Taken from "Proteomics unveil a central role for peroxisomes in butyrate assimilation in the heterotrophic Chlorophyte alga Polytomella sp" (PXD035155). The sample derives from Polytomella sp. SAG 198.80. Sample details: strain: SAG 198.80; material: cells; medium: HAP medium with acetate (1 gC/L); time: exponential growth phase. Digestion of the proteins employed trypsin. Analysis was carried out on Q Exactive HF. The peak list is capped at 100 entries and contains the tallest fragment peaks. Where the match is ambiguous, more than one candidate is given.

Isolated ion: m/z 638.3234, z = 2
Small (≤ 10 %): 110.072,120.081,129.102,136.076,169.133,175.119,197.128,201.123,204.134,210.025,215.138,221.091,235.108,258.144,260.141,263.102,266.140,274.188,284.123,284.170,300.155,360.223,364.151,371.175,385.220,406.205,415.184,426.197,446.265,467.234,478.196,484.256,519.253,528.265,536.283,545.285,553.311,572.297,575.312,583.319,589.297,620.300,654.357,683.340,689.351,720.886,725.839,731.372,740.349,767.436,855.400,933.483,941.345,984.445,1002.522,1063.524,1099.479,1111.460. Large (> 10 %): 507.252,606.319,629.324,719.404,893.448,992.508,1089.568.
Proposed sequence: DAPVC[Propionamide]IVTGSSR
How sure: 0.90
Formula: C52H90N16O19S | Calculated monoisotopic mass: 1274.6289 Da | Mass error: +2.6 ppm | Intensity explained: 67% | Source protein: 3-oxoacyl-[acyl-carrier-protein] reductase (A6XGT9) | Order not shown by the fragments: D1-A2, G9-S11
Annotated peaks: 175.119 [y1]; 406.205 [y4]; 507.252 [y5]; 606.319 [y6]; 719.404 [y7]; 893.448 [y8]; 992.508 [y9]; 1089.568 [y10]; 545.285 [y10++]; 284.123 [b3]; 589.297 [y6-NH3]; 536.283 [y10-H2O++]; 572.297 [y11-NH3++]; 629.324 [precursor-H2O++]; 169.133 [int. PV-CO]; 197.128 [int. PV]; 201.123 [int. VT]; 258.144 [int. VTG]; 371.175 [int. PVC[Propionamide]]; 484.256 [int. PVC[Propionamide]I]